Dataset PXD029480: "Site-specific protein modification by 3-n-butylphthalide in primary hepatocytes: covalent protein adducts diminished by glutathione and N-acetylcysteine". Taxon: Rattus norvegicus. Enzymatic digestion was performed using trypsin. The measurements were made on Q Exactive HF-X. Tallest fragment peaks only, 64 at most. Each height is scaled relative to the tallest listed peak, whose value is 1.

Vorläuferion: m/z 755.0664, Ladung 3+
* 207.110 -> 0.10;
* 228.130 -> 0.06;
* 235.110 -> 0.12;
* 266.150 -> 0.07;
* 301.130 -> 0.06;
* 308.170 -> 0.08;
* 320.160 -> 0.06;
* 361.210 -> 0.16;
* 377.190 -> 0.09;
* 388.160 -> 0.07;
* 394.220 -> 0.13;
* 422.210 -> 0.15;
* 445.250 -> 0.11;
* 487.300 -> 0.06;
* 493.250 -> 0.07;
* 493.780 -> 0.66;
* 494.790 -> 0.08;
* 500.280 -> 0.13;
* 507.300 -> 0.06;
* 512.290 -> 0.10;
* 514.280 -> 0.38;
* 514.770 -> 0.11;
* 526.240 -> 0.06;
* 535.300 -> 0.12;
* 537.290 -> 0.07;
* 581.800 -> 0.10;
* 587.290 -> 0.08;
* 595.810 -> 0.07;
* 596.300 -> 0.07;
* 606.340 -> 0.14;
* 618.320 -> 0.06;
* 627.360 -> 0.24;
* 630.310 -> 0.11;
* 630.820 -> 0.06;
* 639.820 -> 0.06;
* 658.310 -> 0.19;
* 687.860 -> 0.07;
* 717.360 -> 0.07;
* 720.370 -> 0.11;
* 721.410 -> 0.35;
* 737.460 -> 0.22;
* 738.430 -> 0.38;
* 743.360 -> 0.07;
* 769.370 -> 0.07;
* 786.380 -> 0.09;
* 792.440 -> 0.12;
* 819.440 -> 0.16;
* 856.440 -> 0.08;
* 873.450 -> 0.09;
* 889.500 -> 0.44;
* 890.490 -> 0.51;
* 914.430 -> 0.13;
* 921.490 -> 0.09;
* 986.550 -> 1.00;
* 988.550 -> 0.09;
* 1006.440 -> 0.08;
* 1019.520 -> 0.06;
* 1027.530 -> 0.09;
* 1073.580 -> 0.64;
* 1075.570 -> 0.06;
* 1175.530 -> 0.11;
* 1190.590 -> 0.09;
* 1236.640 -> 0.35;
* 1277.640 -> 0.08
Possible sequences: {"LNGHLANVAHYSPPAPHLQAR": 0.99}
Elemental formula: C101H155N33O27
Theoretical neutral mass: 2262.1770 Da
Mass error: +0.2 ppm
Matched intensity: 70%
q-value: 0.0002
Protein: 2-oxoadipate dehydrogenase complex component E1 (Dhtkd1, Q4KLP0)
Protein positions: 488-508
Observed mass: 2262.177 Da
Fragment annotation:
m/z 228.130: b(2)
m/z 266.150: internal-PPA
m/z 301.130: internal-HY
m/z 308.170: internal-GHL
m/z 361.210: y(6)^2
m/z 388.160: internal-HYS
m/z 394.220: a(4)
m/z 422.210: b(4)
m/z 445.250: y(8)^2
m/z 487.300: y(4)
m/z 493.780: y(9)^2
m/z 507.300: a(5)
m/z 514.280: b(10)^2
m/z 535.300: b(5)
m/z 537.290: y(10)^2
m/z 587.290: b(11)-NH3^2
m/z 595.810: b(11)^2
m/z 606.340: b(6)
m/z 630.310: b(12)-H2O^2
m/z 630.820: b(12)-NH3^2
m/z 687.860: b(13)^2
m/z 720.370: b(7)
m/z 721.410: y(6)
m/z 792.440: y(7)
m/z 819.440: b(8)
m/z 856.440: y(16)-NH3^2
m/z 873.450: b(9)-NH3
m/z 889.500: y(8)
m/z 890.490: b(9)
m/z 921.490: y(17)^2
m/z 986.550: y(9)
m/z 1027.530: b(10)
m/z 1073.580: y(10)
m/z 1075.570: y(20)^2
m/z 1190.590: b(11)
m/z 1236.640: y(11)
m/z 1277.640: b(12)